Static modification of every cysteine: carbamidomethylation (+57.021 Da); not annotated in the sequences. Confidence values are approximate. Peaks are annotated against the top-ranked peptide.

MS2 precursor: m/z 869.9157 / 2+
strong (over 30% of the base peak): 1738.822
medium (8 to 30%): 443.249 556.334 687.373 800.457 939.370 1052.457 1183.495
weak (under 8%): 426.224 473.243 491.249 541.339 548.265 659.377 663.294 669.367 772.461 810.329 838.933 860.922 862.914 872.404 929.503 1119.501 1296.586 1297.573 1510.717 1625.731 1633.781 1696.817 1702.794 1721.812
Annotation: b_3-NH3 = 426.22, b_3 = 443.25, y_4 = 491.25, y_5 = 548.27, b_4 = 556.33, a_5 = 659.38, y_6 = 663.29, b_5-H2O = 669.37, b_5 = 687.37, a_6 = 772.46, b_6 = 800.46, y_7 = 810.33, b_7 = 929.50, y_8 = 939.37, y_9 = 1052.46, y_10-CH4SO = 1119.50, y_10 = 1183.50, y_11 = 1296.59, y_12 = 1510.72, y_13 = 1625.73, parent = 1738.82
Possible peptides:
1. IDK[+86.0368]LMIEM[+15.9949]DGTENK, probability 90%
PTMs: hydroxyisobutyrylation on K3 and oxidation on M8
Explained intensity: 91%
Bonds covered: 10 of 13
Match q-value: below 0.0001
Stretches of unproven order: T11-K14

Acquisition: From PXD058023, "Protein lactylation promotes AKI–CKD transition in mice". This one is from Mus musculus. Sample conditions: material: kidney. For digestion, trypsin was used. The instrument in this experiment was timsTOF Pro. Charge deconvolution was applied to those fragments whose charge was readable.